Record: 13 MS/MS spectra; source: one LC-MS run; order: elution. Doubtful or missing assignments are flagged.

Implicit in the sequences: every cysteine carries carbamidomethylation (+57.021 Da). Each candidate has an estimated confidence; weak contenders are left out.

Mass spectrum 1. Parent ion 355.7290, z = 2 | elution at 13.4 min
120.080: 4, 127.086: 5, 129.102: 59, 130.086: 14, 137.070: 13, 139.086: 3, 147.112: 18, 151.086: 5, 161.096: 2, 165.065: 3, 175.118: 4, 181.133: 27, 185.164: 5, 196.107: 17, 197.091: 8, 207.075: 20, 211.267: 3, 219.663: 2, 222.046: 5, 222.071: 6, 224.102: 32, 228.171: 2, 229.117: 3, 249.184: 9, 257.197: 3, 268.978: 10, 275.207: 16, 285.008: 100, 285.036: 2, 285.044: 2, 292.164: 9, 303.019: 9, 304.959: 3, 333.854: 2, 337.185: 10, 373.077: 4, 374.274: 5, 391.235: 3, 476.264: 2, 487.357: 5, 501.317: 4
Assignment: not identified

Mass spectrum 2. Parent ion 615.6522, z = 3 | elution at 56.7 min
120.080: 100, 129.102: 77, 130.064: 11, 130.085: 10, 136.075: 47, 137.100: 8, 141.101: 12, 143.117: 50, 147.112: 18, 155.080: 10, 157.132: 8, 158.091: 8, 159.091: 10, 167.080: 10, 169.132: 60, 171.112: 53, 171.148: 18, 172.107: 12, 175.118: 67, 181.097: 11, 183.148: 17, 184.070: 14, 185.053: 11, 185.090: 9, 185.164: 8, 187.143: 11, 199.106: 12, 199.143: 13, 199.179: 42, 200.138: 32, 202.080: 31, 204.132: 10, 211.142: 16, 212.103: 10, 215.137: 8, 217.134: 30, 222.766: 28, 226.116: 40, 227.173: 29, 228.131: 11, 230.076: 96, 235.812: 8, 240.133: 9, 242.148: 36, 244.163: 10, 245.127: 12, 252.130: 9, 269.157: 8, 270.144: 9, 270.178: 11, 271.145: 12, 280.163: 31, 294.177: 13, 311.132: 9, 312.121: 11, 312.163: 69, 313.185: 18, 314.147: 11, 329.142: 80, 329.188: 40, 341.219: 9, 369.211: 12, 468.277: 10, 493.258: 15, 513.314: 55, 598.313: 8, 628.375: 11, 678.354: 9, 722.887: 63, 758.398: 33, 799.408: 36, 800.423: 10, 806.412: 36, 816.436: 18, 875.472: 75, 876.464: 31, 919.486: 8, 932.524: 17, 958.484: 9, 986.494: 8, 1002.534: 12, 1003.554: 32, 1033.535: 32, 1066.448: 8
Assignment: unassigned

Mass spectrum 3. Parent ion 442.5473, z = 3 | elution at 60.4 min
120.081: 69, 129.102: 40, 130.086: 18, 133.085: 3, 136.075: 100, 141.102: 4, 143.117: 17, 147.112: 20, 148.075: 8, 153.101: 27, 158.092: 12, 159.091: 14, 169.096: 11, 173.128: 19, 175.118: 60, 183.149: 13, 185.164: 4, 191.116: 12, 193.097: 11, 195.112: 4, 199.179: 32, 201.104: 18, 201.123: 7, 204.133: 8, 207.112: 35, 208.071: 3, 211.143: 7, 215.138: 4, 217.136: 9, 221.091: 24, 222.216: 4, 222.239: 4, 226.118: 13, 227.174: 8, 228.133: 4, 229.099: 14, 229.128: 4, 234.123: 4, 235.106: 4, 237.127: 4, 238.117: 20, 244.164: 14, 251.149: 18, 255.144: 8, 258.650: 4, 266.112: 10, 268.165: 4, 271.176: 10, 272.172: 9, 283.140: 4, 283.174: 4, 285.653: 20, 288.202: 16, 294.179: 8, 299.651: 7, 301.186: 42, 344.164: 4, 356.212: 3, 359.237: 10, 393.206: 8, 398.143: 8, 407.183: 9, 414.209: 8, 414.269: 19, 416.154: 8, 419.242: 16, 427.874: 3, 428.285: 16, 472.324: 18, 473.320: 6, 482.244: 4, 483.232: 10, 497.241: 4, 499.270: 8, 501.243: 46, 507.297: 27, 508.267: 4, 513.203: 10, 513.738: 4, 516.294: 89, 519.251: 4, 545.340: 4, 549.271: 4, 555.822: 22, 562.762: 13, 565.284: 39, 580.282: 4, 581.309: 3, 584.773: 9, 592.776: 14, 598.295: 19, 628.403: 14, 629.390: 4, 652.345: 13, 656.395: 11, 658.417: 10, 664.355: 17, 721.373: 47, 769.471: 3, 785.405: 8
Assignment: unidentified

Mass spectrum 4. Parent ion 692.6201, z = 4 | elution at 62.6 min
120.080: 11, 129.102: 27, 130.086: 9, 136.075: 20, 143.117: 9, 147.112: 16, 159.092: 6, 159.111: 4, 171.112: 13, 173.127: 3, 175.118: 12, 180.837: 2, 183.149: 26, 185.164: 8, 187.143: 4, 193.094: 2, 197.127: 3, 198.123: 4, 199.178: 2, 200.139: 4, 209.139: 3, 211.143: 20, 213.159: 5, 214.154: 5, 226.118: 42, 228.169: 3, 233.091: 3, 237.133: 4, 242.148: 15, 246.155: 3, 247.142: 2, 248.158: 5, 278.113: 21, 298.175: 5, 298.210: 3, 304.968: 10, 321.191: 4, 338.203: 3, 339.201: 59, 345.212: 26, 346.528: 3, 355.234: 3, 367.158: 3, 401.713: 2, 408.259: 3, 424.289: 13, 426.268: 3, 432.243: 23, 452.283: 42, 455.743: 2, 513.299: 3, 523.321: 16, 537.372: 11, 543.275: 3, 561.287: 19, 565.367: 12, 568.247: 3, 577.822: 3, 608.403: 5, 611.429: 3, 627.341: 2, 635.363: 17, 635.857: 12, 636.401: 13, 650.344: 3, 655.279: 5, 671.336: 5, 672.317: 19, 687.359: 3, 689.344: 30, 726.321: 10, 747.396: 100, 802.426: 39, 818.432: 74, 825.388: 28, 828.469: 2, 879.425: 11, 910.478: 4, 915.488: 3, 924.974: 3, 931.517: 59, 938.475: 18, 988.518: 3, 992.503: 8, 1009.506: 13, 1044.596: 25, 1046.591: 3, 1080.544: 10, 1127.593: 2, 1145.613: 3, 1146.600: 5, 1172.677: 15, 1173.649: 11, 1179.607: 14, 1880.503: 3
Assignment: no reliable match
Part of the spectrum fits: LPQLLAPSSTSLR/2 at m/z 691.90, with y1 = 175.12 | b2 = 211.14 | b3 = 339.20 | b4 = 452.28 | b5 = 565.37 | y6 = 650.34 | y7 = 747.40 | y8 = 818.43 | y9 = 931.52

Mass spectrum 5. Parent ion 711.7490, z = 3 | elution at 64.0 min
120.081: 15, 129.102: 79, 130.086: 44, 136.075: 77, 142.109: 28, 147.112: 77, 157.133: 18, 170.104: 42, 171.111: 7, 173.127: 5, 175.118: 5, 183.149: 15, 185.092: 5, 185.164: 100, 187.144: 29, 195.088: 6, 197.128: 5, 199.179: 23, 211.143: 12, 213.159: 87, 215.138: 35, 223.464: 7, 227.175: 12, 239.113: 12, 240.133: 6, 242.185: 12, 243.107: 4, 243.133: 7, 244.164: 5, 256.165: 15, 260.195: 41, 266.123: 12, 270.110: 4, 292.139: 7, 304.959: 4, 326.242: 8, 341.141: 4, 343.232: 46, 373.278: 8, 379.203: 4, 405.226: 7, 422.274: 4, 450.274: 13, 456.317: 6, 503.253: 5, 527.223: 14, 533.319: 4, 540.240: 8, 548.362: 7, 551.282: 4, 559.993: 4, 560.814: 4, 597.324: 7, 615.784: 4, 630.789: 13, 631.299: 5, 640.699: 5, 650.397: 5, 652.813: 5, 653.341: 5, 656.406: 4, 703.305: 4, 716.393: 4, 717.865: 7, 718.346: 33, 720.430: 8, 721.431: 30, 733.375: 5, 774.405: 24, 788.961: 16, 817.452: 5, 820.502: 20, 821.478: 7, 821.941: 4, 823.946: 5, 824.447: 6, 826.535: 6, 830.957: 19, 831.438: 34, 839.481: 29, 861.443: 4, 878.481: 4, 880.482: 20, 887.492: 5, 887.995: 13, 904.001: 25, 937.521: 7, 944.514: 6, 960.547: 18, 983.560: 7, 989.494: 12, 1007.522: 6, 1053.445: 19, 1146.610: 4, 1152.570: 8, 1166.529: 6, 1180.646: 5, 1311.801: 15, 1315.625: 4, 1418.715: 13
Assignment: unknown

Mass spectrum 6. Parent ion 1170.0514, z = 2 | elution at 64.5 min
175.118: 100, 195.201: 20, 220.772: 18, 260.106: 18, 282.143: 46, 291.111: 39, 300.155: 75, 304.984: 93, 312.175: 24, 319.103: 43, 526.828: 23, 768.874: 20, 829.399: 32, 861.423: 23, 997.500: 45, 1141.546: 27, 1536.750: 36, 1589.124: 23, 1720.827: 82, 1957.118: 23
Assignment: none found

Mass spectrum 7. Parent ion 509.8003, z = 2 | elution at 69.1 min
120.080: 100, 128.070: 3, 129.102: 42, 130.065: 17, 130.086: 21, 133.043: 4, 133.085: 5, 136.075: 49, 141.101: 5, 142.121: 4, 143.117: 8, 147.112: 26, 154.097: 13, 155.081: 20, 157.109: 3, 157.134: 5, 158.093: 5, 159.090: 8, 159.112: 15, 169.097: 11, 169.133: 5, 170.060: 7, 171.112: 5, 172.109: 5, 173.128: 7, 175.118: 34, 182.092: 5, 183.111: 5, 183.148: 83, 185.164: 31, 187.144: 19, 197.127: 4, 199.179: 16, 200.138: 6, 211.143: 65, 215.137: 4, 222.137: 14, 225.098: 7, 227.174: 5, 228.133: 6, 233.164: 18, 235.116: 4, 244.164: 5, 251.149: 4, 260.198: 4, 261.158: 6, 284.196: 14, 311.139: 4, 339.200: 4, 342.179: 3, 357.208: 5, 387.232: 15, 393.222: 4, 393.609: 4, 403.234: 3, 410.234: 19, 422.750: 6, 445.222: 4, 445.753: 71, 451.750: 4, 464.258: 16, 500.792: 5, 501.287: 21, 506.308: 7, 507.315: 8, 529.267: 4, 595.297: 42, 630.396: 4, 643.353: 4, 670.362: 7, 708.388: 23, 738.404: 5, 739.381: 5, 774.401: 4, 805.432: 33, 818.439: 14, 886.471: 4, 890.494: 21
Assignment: unassigned

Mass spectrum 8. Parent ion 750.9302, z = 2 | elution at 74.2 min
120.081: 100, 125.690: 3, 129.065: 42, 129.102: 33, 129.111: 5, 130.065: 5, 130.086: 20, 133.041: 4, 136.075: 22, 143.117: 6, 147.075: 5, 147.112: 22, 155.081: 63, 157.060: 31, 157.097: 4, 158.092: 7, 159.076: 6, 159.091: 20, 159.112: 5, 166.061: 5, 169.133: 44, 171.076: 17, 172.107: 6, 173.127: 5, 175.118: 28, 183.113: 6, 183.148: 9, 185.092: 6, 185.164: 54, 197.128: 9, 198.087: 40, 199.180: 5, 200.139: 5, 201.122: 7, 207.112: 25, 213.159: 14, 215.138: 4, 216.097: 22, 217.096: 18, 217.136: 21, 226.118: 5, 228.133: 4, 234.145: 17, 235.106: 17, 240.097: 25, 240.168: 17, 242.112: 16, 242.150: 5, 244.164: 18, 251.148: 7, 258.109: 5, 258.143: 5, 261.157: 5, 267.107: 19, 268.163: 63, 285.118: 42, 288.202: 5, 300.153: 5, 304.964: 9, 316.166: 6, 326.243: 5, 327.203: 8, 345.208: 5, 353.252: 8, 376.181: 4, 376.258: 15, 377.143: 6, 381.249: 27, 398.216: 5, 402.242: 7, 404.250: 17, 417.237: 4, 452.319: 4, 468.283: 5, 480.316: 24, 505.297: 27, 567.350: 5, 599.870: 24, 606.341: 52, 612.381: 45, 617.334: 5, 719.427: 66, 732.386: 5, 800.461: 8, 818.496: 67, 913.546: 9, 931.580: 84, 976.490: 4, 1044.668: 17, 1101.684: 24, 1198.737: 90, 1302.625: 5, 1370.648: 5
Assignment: unassigned

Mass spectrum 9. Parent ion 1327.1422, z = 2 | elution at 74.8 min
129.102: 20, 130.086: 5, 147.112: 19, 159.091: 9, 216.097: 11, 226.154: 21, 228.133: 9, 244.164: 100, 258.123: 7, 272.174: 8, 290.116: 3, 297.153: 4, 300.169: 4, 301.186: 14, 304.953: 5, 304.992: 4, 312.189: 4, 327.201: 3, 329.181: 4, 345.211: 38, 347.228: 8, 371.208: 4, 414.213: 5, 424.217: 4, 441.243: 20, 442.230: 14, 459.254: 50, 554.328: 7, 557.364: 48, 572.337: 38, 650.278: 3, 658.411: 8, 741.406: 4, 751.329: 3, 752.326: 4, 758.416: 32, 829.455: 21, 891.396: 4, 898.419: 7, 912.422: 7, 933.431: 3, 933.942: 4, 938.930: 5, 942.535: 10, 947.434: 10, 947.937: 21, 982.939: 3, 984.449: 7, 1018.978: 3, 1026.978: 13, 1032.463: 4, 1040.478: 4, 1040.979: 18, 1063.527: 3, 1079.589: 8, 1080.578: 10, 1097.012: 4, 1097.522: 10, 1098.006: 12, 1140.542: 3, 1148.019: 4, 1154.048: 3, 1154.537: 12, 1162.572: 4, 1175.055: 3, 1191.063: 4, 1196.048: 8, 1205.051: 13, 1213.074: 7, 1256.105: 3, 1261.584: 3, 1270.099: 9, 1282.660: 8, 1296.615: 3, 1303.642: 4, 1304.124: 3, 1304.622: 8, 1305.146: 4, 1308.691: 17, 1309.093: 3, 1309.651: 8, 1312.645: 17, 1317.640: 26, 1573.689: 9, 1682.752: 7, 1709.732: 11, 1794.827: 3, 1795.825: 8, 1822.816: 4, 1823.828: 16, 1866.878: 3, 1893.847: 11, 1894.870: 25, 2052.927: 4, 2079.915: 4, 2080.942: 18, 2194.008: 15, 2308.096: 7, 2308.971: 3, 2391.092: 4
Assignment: unknown

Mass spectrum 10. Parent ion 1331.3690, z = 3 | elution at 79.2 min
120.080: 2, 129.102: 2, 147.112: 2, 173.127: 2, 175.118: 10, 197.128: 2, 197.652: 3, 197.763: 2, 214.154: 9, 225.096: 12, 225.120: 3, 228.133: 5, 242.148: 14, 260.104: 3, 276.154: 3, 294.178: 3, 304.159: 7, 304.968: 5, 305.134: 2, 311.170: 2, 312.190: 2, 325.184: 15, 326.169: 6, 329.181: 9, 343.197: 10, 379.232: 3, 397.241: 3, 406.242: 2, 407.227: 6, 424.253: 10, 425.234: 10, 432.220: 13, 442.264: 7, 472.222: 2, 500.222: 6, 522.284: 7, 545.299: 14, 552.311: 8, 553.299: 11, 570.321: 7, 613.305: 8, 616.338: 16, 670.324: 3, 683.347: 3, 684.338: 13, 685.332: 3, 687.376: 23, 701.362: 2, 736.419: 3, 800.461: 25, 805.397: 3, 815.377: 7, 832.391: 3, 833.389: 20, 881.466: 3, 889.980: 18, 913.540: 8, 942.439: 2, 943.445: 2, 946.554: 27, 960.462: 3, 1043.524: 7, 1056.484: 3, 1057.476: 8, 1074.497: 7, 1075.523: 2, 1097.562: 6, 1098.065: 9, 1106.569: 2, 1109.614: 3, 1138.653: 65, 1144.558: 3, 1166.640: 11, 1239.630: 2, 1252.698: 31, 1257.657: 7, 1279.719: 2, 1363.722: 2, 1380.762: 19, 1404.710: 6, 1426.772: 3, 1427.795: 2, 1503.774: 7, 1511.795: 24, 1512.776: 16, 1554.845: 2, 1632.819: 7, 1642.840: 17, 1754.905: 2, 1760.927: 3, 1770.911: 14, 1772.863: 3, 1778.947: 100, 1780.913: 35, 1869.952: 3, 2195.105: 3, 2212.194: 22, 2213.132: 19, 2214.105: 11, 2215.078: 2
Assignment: not identified

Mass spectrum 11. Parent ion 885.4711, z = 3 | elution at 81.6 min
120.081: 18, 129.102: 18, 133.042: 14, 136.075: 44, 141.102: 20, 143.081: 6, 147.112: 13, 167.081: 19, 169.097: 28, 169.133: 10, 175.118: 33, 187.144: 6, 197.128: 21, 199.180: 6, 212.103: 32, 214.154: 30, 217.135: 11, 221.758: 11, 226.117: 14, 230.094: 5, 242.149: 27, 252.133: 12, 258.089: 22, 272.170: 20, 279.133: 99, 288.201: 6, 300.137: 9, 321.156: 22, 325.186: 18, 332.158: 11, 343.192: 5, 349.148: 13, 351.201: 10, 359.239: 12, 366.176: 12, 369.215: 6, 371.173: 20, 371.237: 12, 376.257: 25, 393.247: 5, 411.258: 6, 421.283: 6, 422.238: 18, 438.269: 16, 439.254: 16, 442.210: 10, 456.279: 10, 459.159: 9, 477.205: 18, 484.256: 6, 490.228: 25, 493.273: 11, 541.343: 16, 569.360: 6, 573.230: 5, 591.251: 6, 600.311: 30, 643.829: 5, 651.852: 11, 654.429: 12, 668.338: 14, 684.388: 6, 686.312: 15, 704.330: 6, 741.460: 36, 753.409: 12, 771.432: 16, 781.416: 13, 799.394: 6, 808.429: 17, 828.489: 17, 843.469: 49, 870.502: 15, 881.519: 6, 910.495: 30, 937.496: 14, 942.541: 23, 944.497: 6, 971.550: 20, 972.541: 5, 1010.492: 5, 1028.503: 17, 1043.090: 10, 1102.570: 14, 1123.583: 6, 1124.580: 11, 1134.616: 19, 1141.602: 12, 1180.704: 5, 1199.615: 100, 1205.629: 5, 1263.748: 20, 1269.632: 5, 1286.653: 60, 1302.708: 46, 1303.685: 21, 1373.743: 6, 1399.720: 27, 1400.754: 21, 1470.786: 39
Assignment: unknown

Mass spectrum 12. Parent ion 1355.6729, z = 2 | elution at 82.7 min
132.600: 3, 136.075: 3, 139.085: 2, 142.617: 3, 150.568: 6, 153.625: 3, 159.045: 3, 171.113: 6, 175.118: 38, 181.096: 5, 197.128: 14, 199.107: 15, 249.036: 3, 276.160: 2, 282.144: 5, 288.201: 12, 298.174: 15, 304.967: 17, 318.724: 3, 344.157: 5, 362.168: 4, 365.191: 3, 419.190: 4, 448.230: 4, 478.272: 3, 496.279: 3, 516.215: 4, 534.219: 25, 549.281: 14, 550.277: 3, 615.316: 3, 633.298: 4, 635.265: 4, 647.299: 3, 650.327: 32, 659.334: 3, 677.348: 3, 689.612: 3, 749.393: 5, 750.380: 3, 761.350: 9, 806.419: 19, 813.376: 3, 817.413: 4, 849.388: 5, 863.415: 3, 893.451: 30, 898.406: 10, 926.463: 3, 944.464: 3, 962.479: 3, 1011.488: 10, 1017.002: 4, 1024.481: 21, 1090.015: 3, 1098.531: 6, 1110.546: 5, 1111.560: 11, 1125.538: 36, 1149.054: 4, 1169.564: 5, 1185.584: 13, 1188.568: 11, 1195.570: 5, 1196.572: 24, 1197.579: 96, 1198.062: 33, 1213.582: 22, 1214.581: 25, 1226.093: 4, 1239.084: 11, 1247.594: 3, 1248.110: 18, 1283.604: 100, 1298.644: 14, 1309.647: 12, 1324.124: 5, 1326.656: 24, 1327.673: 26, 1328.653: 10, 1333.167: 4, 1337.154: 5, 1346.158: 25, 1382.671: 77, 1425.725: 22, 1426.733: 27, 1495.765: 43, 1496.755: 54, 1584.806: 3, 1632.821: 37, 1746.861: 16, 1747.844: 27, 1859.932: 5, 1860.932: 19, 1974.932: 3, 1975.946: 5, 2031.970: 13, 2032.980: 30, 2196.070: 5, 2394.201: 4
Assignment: none found

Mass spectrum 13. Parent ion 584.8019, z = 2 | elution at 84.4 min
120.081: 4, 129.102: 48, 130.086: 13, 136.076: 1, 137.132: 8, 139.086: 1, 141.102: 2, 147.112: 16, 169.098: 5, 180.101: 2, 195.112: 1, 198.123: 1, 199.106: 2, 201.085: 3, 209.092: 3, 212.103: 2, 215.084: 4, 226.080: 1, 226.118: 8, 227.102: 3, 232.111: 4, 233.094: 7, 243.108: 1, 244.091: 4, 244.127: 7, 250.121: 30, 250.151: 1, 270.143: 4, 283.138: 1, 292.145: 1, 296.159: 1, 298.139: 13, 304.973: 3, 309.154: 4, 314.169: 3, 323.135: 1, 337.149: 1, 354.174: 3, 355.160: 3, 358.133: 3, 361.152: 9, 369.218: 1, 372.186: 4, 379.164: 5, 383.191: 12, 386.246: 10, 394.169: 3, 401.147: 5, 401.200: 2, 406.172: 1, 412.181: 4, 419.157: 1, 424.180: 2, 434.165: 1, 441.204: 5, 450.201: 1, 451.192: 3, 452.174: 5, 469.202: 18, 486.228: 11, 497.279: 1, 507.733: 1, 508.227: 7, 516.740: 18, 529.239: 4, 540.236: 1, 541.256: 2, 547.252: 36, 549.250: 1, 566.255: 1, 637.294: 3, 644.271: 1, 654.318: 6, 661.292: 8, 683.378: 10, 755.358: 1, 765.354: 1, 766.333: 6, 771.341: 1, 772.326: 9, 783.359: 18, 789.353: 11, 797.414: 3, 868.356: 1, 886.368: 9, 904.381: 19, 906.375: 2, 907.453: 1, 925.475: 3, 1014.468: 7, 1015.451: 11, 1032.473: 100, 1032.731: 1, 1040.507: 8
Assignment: none found

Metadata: The sample under study is from Mus musculus. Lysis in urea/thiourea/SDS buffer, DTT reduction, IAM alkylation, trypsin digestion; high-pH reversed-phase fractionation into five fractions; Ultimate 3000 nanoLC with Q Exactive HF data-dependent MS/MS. Sample conditions: material: male germ cells; fraction: fraction 5. Enzyme used for proteolysis: trypsin. The fragmentation method was HCD, and the measurements were made on Q Exactive HF.